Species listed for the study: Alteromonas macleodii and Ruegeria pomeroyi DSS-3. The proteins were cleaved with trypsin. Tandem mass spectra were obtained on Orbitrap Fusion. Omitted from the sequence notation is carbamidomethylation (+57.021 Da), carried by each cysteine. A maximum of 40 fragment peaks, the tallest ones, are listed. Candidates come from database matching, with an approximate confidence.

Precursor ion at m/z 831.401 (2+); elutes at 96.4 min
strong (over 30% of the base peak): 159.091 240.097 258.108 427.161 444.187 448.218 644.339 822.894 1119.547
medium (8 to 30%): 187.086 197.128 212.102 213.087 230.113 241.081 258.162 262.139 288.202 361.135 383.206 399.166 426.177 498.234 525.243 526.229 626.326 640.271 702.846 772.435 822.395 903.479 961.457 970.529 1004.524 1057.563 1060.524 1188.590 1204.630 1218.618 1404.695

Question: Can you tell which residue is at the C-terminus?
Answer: It is lysine (K).

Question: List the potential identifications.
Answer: QEWVDTMKPVWDK
Match probability: 0.99

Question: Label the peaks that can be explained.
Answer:
644.339  y5
159.091  immonium W
1119.547  y9
258.108  b2
822.894  parent-NH3 2+
448.218  y3
427.161  b3-NH3
240.097  b2-H2O
444.187  b3
262.139  y2
498.234  int. PVWD
230.113  a2
1004.524  y8
1218.618  y10
822.395  parent-H2O 2+
772.435  y6
1404.695  y11
426.177  b3-H2O
241.081  b2-NH3
903.479  y7
526.229  b4-NH3
640.271  b5-H2O
197.128  int. PV
702.846  y11 2+
626.326  y5-H2O
383.206  int. PVW
525.243  b4-H2O

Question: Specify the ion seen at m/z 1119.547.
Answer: The annotation at m/z 1119.547 is y9, which stands for the last 9 residues (DTMKPVWDK), charge 1+.

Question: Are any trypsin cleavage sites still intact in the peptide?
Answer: No missed sites.